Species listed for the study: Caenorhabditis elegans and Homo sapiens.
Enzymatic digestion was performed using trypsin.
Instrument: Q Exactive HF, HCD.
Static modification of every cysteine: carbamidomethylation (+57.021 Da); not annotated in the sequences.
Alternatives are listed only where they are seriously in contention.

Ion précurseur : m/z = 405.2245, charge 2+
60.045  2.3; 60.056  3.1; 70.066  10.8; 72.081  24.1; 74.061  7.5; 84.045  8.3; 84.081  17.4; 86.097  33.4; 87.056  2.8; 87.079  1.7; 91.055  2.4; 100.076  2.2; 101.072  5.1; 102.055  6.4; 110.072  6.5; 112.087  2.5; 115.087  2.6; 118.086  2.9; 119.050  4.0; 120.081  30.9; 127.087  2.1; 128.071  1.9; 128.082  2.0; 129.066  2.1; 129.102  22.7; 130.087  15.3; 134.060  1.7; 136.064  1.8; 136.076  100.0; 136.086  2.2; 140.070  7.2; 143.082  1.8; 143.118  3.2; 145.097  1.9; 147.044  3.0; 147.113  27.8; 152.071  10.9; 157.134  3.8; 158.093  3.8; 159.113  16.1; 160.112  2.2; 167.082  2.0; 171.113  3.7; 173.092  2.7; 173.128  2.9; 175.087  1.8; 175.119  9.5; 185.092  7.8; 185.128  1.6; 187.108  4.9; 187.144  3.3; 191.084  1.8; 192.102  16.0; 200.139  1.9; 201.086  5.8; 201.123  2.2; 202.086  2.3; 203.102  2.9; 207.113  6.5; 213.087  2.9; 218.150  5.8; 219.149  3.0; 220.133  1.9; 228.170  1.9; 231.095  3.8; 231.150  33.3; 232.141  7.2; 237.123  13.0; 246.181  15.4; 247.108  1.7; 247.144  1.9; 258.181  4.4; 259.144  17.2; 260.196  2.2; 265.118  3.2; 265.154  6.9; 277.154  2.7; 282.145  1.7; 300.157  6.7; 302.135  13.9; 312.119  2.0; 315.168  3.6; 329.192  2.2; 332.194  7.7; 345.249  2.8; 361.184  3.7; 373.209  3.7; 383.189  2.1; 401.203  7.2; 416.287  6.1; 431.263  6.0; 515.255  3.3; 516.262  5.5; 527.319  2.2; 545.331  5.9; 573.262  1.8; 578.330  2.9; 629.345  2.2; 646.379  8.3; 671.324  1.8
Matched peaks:
147.113,y1 +K
246.181,y2 +V
345.249,y3 +V
416.287,y4 +A
545.331,y5 +E
646.379,y6 +T
265.118,b2 +YT
129.102,y1-18
130.087,y1-17
228.170,y2-18
527.319,y5-18
629.345,y6-17
247.108,b2-18
237.123,a2
282.145,internal EAV-18
300.157,internal EAV
302.135,internal TEA
401.203,internal TEAV
72.081,Imm-V
74.061,Imm-T
84.045,Imm-E-18
84.081,Imm-K-17
102.055,Imm-E
136.076,Imm-Y
Peptide matches:
* YTEAVVK: 0.99
Modifications: none
Elemental formula: C37H60N8O12
Theoretical neutral mass: 808.4331 Da
Bond coverage: 6 of 6
Species: Caenorhabditis elegans
Observed mass: 808.434 Da